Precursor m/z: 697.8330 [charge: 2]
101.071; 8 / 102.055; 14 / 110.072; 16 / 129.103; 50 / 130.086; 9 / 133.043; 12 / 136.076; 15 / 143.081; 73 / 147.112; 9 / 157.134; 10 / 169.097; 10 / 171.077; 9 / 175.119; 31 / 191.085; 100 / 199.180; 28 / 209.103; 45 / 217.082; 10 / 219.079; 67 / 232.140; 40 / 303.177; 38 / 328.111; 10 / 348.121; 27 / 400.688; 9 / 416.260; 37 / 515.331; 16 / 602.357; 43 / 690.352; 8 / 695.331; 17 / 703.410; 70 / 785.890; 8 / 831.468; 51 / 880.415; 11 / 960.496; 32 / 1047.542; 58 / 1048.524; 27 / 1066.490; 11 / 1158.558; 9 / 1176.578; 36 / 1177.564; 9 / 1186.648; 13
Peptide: SMESEQTSVLAGR [very strong]
Error: +0.5 ppm | Bonds covered: 11 of 12 | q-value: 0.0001 | Species: Toxoplasma gondii | Observed mass: 1393.651 Da | Residues whose order the peaks leave open: S1-M2
Identified fragments:
ion	m/z
immonium Q	101.071
immonium E	102.055
y1	175.119
a2	191.085
int(ES)	217.082
b2	219.079
y2	232.140
y3	303.177
b3	348.121
y4	416.260
y5	515.331
y6	602.357
y7	703.410
y8	831.468
y9	960.496
y10	1047.542
y11-H2O	1158.558
y11	1176.578

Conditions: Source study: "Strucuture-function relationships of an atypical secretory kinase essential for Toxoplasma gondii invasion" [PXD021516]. Taxon: Toxoplasma gondii GT1. The proteins had been digested by trypsin. The mass spectrometer used for acquisition was Q Exactive Plus.